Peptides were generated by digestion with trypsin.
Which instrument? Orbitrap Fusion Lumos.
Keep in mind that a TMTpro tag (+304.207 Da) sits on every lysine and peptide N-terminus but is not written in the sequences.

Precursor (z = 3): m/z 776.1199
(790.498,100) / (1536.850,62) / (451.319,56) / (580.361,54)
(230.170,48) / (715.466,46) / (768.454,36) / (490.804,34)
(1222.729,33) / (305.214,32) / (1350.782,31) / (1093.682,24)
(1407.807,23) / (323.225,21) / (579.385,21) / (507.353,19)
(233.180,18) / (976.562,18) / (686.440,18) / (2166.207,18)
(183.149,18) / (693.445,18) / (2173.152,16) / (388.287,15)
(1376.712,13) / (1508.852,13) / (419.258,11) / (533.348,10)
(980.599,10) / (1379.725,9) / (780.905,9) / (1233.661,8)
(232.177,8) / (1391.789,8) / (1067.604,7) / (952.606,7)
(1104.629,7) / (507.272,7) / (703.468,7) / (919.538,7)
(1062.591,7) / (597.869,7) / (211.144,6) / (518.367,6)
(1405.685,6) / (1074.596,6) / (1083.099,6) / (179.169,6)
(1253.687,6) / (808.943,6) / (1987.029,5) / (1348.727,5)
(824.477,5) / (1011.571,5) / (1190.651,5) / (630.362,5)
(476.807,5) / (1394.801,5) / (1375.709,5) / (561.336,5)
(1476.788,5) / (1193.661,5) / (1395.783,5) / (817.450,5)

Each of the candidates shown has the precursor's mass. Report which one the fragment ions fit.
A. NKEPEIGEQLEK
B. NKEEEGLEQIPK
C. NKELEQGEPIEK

NKELEQGEPIEK, choice C.

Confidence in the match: 0.99
Peak identities:
internal-PI-CO 183.149
internal-PI 211.144
whole tag 305.214
b1 419.258
y1 451.319
b3²⁺ 490.804
y2 580.361
y3 693.445
y4 790.498
b9-NH3²⁺ 808.943
b9²⁺ 817.450
y5 919.538
a3 952.606
y6 976.562
b3 980.599
b4 1093.682
y7 1104.629
b5 1222.729
y8 1233.661
b6 1350.782
b7 1407.807
a8 1508.852
b8 1536.850